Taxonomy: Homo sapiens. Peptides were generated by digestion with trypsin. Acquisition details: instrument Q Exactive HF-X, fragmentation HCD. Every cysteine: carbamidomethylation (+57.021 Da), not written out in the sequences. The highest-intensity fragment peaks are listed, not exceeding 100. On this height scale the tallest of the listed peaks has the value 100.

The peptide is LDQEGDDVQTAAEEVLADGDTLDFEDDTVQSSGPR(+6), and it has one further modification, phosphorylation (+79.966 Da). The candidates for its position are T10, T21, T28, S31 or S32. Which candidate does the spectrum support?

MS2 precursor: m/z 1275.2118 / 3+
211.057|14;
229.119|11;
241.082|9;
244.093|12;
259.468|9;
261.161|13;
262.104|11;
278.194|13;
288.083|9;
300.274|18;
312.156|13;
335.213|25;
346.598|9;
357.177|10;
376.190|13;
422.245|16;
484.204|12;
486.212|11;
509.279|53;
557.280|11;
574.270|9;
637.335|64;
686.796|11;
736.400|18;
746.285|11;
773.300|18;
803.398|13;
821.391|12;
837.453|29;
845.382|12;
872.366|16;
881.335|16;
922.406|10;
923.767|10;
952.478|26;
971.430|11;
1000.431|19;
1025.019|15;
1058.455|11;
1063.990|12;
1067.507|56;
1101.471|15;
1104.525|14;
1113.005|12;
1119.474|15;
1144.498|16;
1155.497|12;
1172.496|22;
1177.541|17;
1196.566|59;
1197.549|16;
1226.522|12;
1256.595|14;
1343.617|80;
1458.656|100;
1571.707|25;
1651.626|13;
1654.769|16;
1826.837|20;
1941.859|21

It sits on T21: LDQEGDDVQTAAEEVLADGDT(ph)LDFEDDTVQSSGPR(+6). T21, not T28, is consistent with y11 at 1196.566, y12 at 1343.617 and y13 at 1458.656. Putting the modification on T21 matches y6 at 637.335, y12 at 1343.617 and y13 at 1458.656; putting it on S31 does not. For b10 at 1101.471, b11 at 1172.496 and y22++ at 1226.522, T21 gives a match and placement on T10 gives none.

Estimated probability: 99%
Fragment assignments: 1458.656 = y13, 1343.617 = y12, 637.335 = y6, 1196.566 = y11, 1067.507 = y10, 509.279 = y5, 837.453 = y8, 952.478 = y9, 1571.707 = y14, 335.213 = y3, 1172.496 = b11, 1941.859 = y18-H3PO4, 1826.837 = y17-H3PO4, 1000.431 = b9, 773.300 = b7, 736.400 = y7, 1177.541 = y22-H3PO4++, 872.366 = b8, 1654.769 = y15-H3PO4, 422.245 = y4, 1101.471 = b10, 376.190 = int(LDF), 261.161 = y2-NH3, 278.194 = y2, 1155.497 = b11-NH3, 244.093 = int(DQ), 1226.522 = y22++, 1113.005 = y21-H3PO4++, 486.212 = b4, 971.430 = y18-H3PO4++, 229.119 = b2, 357.177 = b3, 288.083 = int(GDD)